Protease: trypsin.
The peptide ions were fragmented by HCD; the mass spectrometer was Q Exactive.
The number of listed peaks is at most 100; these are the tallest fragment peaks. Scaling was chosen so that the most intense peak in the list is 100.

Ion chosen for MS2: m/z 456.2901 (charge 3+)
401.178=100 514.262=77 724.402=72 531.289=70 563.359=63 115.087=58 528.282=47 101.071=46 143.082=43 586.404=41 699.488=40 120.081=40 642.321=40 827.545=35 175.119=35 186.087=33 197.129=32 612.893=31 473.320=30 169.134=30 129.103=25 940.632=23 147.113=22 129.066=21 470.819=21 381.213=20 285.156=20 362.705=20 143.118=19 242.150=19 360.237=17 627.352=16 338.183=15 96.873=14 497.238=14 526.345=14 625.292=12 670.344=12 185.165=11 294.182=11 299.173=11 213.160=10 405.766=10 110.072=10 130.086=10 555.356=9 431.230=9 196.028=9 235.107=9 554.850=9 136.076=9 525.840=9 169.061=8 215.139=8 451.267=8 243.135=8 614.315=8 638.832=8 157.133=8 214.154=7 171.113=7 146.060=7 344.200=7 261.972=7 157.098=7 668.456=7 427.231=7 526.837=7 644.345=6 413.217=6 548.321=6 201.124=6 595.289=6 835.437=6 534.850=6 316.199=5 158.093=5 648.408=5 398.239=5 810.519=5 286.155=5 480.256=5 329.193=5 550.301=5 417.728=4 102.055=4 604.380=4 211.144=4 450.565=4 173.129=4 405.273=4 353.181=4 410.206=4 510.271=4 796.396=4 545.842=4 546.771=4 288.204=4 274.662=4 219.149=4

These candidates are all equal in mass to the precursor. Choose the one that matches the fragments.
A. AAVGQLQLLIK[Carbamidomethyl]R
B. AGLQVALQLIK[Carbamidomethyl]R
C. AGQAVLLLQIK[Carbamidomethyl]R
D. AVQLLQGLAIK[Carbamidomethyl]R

AAVGQLQLLIK[Carbamidomethyl]R (A). Compare the matched b and y ions: 16 for A, 9 for B, 9 for C and 7 for D.

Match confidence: 0.90
Marked peaks: y(1)+ 175.119 | y(2)+ 360.237 | y(3)+ 473.320 | y(4)+ 586.404 | y(5)+ 699.488 | y(6)+ 827.545 | y(7)+ 940.632 | y(7)++ 470.819 | y(8)++ 534.850 | y(9)++ 563.359 | y(10)++ 612.893 | y(11)++ 648.408 | b(2)+ 143.082 | b(3)+ 242.150 | b(4)+ 299.173 | b(5)+ 427.231 | y(1)-NH3+ 158.093 | y(6)-NH3+ 810.519 | y(6)-NH3++ 405.766 | y(9)-NH3++ 554.850 | y(10)-NH3++ 604.380 | b(5)-NH3+ 410.206 | a(2)+ 115.087 | a(3)+ 214.154 | int. VGQ 285.156 | int. VGQL 398.239 | imm Q 101.071 | y(9)-NH3++ 13C 555.356